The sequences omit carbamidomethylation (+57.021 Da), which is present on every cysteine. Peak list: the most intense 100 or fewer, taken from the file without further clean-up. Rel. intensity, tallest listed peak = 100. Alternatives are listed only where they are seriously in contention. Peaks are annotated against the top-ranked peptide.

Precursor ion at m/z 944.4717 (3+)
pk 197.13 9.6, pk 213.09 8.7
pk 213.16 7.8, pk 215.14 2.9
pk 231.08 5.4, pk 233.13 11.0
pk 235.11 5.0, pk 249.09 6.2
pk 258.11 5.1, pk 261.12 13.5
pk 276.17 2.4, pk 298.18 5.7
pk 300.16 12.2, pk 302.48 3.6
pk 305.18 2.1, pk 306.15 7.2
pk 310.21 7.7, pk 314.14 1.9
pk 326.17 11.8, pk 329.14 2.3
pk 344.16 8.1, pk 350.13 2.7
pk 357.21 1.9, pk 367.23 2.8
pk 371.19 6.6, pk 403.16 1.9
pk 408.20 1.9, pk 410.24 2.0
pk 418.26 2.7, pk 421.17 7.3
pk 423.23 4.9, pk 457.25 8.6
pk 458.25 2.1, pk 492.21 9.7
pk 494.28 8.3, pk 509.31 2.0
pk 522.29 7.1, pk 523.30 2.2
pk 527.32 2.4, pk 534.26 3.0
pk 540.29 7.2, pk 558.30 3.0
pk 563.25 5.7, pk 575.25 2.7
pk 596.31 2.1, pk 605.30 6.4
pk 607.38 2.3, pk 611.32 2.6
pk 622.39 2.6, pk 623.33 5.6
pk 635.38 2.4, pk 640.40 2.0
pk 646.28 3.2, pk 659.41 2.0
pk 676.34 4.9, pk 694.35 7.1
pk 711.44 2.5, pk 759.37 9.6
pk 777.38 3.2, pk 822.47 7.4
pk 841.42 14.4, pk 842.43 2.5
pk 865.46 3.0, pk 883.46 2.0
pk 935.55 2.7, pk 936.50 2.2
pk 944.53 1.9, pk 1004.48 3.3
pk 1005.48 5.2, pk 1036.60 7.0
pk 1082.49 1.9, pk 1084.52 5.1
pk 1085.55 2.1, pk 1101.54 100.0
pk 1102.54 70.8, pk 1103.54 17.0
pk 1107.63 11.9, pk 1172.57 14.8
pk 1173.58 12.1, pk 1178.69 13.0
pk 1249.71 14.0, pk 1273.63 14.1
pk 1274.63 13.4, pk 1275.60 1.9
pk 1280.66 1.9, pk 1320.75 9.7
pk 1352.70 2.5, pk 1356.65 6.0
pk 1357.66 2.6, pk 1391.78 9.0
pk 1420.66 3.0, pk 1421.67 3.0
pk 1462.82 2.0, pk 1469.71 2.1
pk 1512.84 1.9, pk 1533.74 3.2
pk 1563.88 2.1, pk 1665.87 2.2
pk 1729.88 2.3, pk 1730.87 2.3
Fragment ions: 258.11 = internal ADA, 276.17 = y2+, 300.16 = b3+, 306.15 = internal AYA, 310.21 = internal LPV, 314.14 = internal TPD, 326.17 = internal PDL, 350.13 = internal DAY, 371.19 = b4+, 408.20 = internal PYF, 421.17 = internal ADAY, 423.23 = y3+, 457.25 = internal PVLM[+15.9949], 458.25 = internal PVLM[+15.9949] isotope, 494.28 = y4+, 522.29 = internal PDLPV, 523.30 = internal PDLPV isotope, 534.26 = b5+, 605.30 = b6+, 676.34 = b7+, 694.35 = y6+, 759.37 = b8-H2O+, 777.38 = b8+, 841.42 = y7+, 842.43 = y7+ isotope, 1004.48 = y8+, 1101.54 = y9+, 1102.54 = y9+ isotope, 1103.54 = y9+ 2nd isotope, 1172.57 = y10+, 1173.58 = y10+ isotope, 1273.63 = y11+, 1274.63 = y11+ isotope, 1280.66 = b13-H2O+, 1356.65 = y12-CH4SO+, 1357.66 = y12-CH4SO+ isotope, 1420.66 = y12+, 1421.67 = y12+ isotope, 1533.74 = y13+, 1665.87 = y15-CH4SO+, 1729.88 = y15+, 1730.87 = y15+ isotope
ID: IADAYAATPDLPVLM[+15.9949]TAPYFAEAFTR
Conf.: 99%
Lower-ranked matches: none
PTMs: oxidation on M15
Precursor error: +1.6 ppm
Explained intensity: 61%
Bonds covered: 18 of 25
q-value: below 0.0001
Residues the ladder does not order: I1-D3, P9-L11, P12-V13, A21-E22, T25-R26

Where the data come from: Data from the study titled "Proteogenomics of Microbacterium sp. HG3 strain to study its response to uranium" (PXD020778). The sample under study is from Microbacterium sp. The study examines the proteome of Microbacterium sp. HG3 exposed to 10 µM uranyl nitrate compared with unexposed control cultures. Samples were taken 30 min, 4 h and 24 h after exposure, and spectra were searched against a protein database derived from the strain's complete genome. Sample conditions: strain: HG3. Digested with trypsin. The mass spectrometer used for acquisition was Q Exactive HF.